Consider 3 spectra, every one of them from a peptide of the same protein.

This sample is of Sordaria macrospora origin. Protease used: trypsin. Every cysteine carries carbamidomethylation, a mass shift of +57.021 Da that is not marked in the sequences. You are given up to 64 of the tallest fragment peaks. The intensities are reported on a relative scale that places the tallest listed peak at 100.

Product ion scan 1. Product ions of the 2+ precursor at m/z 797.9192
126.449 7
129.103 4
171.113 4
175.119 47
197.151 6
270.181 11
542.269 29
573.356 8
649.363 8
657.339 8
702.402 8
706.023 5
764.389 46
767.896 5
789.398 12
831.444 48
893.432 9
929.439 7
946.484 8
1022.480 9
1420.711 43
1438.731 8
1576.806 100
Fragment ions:
y1: 175.12
y5: 573.36
y6: 702.40
y7: 831.44
y8: 946.48
y9++: 542.27
b2: 171.11
b3: 270.18
b6: 649.36
b7: 764.39
b8: 893.43
b9: 1022.48
b13: 1420.71
y8-NH3: 929.44
prec-NH3++: 789.40
Ranking:
  IGVLEHDEEKGGRR [almost certain]

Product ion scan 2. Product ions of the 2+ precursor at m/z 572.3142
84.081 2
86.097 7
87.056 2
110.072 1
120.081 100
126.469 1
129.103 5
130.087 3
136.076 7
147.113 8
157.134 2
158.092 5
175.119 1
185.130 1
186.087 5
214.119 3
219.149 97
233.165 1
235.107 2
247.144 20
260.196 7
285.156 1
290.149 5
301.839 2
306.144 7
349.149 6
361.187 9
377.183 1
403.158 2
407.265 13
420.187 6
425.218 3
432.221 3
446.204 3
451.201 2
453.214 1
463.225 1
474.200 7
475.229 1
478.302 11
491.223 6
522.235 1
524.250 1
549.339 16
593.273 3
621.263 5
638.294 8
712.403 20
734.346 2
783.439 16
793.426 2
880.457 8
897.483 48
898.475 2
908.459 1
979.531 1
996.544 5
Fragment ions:
y1: 147.11
y2: 260.20
y3: 407.27
y4: 478.30
y5: 549.34
y6: 712.40
y7: 783.44
y8: 897.48
y9: 996.54
b2: 247.14
b3: 361.19
b4: 432.22
y1-H2O: 129.10
y1-NH3: 130.09
y8-NH3: 880.46
y9-NH3: 979.53
a2: 219.15
internal-NA-CO: 158.09
internal-NA: 186.09
internal-VN: 214.12
internal-AY: 235.11
internal-VNA: 285.16
internal-AAF: 290.15
internal-AYA: 306.14
internal-NAY: 349.15
internal-AYAA: 377.18
internal-NAYA: 420.19
internal-YAAF: 453.21
Imm-K-NH3: 84.08
Imm-L/I: 86.10
Imm-N: 87.06
Imm-F: 120.08
Imm-Y: 136.08
Ranking:
  FVNAYAAFLK [almost certain]

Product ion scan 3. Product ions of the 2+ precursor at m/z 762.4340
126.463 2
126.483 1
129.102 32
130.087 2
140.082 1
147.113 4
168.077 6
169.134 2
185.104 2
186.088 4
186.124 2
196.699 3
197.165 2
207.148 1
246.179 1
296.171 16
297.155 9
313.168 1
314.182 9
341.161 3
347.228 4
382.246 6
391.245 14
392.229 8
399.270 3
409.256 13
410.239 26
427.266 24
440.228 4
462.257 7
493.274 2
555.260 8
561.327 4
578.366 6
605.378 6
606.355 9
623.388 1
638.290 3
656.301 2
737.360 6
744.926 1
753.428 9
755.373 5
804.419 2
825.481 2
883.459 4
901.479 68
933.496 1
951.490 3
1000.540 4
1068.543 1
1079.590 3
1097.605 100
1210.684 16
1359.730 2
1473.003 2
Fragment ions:
y1: 147.11
y2: 246.18
y3: 347.23
y4: 462.26
y5: 561.33
y7: 804.42
y8: 901.48
y9: 1000.54
y10: 1097.61
y11: 1210.68
b2: 186.09
b3: 314.18
b4: 427.27
b6: 623.39
y1-H2O: 129.10
y1-NH3: 130.09
y8-H2O: 883.46
y10-H2O: 1079.59
b2-H2O: 168.08
b3-H2O: 296.17
b3-NH3: 297.16
b4-H2O: 409.26
b4-NH3: 410.24
b6-H2O: 605.38
b6-NH3: 606.36
b13-H2O: 1359.73
a4: 399.27
prec-H2O++: 753.43
internal-GK: 186.12
internal-PGW: 341.16
internal-VPGW: 440.23
internal-PGWVD: 555.26
internal-PGWVDT: 656.30
Ranking:
  QGKLPVPGWVDTVK [almost certain]

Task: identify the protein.
40S ribosomal protein S19 (SMACR_02105, A0A8S8ZGC6).

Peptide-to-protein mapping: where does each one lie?
FVNAYAAFLK (15-24), QGKLPVPGWVDTVK (26-39), IGVLEHDEEKGGRR (111-124).

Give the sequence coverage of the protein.
covered=38; length=150 residues; coverage=25%